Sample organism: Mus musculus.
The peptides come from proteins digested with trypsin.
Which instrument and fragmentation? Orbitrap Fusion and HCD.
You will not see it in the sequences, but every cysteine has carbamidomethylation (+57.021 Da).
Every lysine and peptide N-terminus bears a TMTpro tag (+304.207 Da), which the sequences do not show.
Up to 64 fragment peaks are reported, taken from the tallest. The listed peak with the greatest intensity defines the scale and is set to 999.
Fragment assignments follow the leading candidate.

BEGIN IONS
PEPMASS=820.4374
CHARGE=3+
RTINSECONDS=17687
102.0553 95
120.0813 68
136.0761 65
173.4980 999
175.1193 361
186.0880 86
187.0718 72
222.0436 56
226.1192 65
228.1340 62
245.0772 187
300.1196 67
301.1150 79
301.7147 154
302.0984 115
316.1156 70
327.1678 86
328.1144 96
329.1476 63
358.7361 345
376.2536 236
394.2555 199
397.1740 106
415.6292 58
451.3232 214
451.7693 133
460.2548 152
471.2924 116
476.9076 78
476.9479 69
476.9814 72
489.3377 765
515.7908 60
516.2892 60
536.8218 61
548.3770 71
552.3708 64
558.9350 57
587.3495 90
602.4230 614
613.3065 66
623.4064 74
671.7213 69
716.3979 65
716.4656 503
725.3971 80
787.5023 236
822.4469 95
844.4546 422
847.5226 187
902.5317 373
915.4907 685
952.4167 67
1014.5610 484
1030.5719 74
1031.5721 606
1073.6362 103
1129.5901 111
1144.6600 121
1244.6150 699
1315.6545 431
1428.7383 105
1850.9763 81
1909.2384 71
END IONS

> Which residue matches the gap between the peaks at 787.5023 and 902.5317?
They sit 115.0294 apart, and that matches aspartate (D) (residue mass 115.0269).

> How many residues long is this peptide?
The peptide has 21 residues.

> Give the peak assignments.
{"175.1193": "y1+", "587.3495": "y5+", "716.3979": "y6+", "844.4546": "y8+", "915.4907": "y9+", "1014.5610": "y10+", "1129.5901": "y11+", "1244.6150": "y12+", "1315.6545": "y13+", "1428.7383": "y14+", "376.2536": "b1+", "489.3377": "b2+", "602.4230": "b3+", "716.4656": "b4+", "787.5023": "b5+", "902.5317": "b6+", "1031.5721": "b7+", "1144.6600": "b8+", "186.0880": "NA internal", "187.0718": "AD internal", "228.1340": "IN internal", "245.0772": "DE internal", "301.1150": "NAD internal", "302.0984": "AN(+0.98)D internal", "316.1156": "ADE internal", "329.1476": "AGAE internal", "102.0553": "imm. E"}

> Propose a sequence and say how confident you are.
{"ALINADELAN(+0.98)DVAGAEALLDR": 0.99}

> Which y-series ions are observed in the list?
y1, y5, y6, y8, y9, y10, y11, y12, y13 and y14.